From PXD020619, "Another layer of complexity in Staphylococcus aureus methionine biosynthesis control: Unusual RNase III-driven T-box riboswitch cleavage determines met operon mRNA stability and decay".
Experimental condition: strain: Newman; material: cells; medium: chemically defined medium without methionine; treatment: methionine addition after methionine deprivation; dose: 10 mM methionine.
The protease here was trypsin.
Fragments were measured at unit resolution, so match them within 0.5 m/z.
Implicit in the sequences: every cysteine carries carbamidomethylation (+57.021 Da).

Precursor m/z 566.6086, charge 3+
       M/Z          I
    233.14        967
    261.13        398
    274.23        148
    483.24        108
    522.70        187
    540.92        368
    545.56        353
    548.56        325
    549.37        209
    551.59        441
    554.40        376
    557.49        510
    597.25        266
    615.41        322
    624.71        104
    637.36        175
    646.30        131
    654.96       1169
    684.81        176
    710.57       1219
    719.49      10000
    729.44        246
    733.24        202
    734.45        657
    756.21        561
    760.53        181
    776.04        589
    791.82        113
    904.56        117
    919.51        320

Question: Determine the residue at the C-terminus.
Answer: R (arginine).

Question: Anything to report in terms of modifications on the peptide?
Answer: Nope.

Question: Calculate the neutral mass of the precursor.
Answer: It is 1696.804 Da, since (m/z − 1.00728) × 3 gives that value.

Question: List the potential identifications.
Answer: FIEDIDHVNPDEVR
Confidence: firm, 99%

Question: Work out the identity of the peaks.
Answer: y5 = 615.41, y6 = 729.44, y9^2 = 540.92, y11^2 = 654.96, y12^2 = 719.49, y13^2 = 776.04, b2 = 261.13, b6 = 733.24, y12-H2O^2 = 710.57, a2 = 233.14

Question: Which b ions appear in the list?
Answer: b2 and b6.

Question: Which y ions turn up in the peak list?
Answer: y5, y6, y9, y11, y12 and y13.

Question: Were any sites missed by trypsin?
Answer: None were missed.

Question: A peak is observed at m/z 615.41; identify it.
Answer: Ion: y5. m/z: 615.41. Corresponds to the last 5 residues (PDEVR), charge 1+.